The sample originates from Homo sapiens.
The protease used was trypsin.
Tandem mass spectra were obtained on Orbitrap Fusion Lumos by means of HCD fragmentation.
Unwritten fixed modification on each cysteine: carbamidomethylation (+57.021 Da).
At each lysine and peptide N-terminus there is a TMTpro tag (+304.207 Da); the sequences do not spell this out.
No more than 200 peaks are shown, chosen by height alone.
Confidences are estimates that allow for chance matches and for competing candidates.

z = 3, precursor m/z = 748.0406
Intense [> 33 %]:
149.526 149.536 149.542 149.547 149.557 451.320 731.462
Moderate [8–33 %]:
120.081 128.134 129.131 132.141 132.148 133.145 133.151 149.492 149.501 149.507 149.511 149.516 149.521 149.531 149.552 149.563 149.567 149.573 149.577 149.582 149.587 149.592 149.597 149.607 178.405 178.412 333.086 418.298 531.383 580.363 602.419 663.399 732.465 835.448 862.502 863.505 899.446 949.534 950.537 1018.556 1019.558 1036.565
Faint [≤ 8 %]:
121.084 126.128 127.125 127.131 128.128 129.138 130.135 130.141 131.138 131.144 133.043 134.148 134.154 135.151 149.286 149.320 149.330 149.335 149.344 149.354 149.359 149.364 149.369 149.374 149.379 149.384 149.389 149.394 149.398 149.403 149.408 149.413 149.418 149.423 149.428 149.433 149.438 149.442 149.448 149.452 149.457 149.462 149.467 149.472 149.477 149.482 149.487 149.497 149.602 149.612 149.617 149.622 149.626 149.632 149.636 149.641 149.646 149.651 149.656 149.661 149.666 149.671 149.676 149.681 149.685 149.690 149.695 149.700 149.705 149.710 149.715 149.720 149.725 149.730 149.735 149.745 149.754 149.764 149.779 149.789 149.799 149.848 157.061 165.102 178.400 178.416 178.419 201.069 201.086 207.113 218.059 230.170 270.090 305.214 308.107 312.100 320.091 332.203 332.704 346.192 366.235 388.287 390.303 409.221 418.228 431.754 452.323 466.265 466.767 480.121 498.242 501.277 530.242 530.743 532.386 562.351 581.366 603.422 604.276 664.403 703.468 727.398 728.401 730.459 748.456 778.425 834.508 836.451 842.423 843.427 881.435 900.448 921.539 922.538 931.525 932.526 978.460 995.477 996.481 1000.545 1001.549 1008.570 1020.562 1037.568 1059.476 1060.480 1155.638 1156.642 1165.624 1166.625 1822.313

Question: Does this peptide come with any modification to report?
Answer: Yes. Modification list: oxidation on M12.

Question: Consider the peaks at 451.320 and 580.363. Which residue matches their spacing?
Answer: The spacing of 129.043 matches glutamate (E), whose residue mass is 129.043.

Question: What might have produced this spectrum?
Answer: LLAEMSSFCGDM[+15.9949]EK, 0.99

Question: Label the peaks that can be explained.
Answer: y1 at 451.320 | y2 at 580.363 | y3 at 727.398 | y4 at 842.423 | y5 at 899.446 | y6 at 1059.476 | y6++ at 530.242 | b1 at 418.298 | b2 at 531.383 | b3 at 602.419 | b4 at 731.462 | b5 at 862.502 | b6 at 949.534 | b7 at 1036.565 | y2-H2O at 562.351 | y3-CH4SO at 663.399 | y4-CH4SO at 778.425 | y5-CH4SO at 835.448 | y5-H2O at 881.435 | y6-CH4SO at 995.477 | y6-CH4SO++ at 498.242 | b6-H2O at 931.525 | b7-H2O at 1018.556 | b8-H2O at 1165.624 | a1 at 390.303 | a4 at 703.468 | a5 at 834.508 | a6 at 921.539 | a7 at 1008.570 | internal GDM[+15.9949] at 320.091 | internal CGD at 333.086 | internal CGDM[+15.9949] at 480.121 | F immonium at 120.081 | C(cam) immonium at 133.043 | whole tag at 305.214 | tag reporter at 126.128 | tag reporter at 127.125 | tag reporter at 127.131 | tag reporter at 128.128 | tag reporter at 128.134 | tag reporter at 129.131 | tag reporter at 129.138 | tag reporter at 130.135 | tag reporter at 130.141 | tag reporter at 131.138 | tag reporter at 131.144 | tag reporter at 132.141 | tag reporter at 132.148 | tag reporter at 133.145 | tag reporter at 133.151 | tag reporter at 134.148 | tag reporter at 134.154 | tag reporter at 135.151 | F immonium 13C at 121.084 | y1 13C at 452.323 | y6++ 13C at 530.743 | b2 13C at 532.386 | y2 13C at 581.366 | b3 13C at 603.422 | y3-CH4SO 13C at 664.403 | y3 13C at 728.401 | b4 13C at 732.465 | y5-CH4SO 13C at 836.451 | y4 13C at 843.427 | b5 13C at 863.505 | y5 13C at 900.448 | a6 13C at 922.538 | b6-H2O 13C at 932.526 | b6 13C at 950.537 | y6-CH4SO 13C at 996.481 | b7-H2O 13C at 1019.558 | b7-H2O 13C2 at 1020.562 | b7 13C at 1037.568 | y6 13C at 1060.480 | b8-H2O 13C at 1166.625

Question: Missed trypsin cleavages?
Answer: No, none.

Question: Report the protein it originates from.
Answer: Apoptosis inhibitor 5 (API5, Q9BZZ5), residues 289 to 302.